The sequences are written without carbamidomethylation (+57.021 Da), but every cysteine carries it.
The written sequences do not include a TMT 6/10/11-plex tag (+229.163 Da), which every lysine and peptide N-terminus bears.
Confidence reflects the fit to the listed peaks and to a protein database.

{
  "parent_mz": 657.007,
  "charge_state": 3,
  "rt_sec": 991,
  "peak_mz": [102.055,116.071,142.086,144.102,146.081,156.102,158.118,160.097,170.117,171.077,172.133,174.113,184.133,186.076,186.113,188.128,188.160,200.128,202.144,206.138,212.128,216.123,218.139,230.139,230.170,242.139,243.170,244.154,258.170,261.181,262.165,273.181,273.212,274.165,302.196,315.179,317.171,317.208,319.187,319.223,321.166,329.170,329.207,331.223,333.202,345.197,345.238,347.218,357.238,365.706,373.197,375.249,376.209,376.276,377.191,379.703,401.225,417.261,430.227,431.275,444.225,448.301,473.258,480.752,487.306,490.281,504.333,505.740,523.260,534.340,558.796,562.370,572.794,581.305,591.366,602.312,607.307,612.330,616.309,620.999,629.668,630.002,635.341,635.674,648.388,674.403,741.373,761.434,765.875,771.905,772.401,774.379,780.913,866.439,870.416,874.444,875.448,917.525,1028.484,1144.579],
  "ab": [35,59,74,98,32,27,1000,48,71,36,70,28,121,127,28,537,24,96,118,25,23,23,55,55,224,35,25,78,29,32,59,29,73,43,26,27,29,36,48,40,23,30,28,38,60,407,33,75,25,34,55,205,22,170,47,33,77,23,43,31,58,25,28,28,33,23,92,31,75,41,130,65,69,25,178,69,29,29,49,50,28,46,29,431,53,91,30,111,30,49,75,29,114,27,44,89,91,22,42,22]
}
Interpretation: N(+0.98)QREETGVSM(+15.99)SQK
Confidence: very high, 98%
Other possibilities: nothing close
Modified residues: deamidation on N1 and oxidation on M10; Elemental formula: C74[13C]8H139N21[15N]2O30S; Monoisotopic mass: 1967.9988 Da; Bonds covered: 11 of 12; Species: Mus musculus; Residues whose order the peaks leave open: T6-G7
Ions assigned:
imm(E): 102.06
cleaved tag: 230.17
y(2)-NH3^2+: 244.15
b(3)^2+: 315.18
b(1): 345.20
y(1): 376.28
b(4)^2+: 379.70
b(5)^2+: 444.23
b(2): 473.26
y(2)-NH3: 487.31
y(2): 504.33
b(7)^2+: 523.26
b(8)^2+: 572.79
y(3): 591.37
b(9)-H2O^2+: 607.31
b(3)-NH3: 612.33
b(9)^2+: 616.31
precursor-CH4SO^3+: 635.67
y(4)-CH4SO: 674.40
b(4)-NH3: 741.37
y(5)-CH4SO: 761.43
b(5)-NH3: 870.42
y(7)-CH4SO: 917.53
b(7)-NH3: 1028.48
b(8): 1144.58

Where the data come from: The biological material was derived from Mus musculus. Experimental condition: strain: C57BL/6 background; material: tibialis anterior muscle; health: mixed: healthy and Duchenne muscular dystrophy models; multiplexed genotypes: wild type, mdx, mdx52 (3 mice each); fraction: IEF fraction 56. Enzyme used for proteolysis: trypsin. For these measurements the instrument was Q Exactive and fragmentation was done by HCD.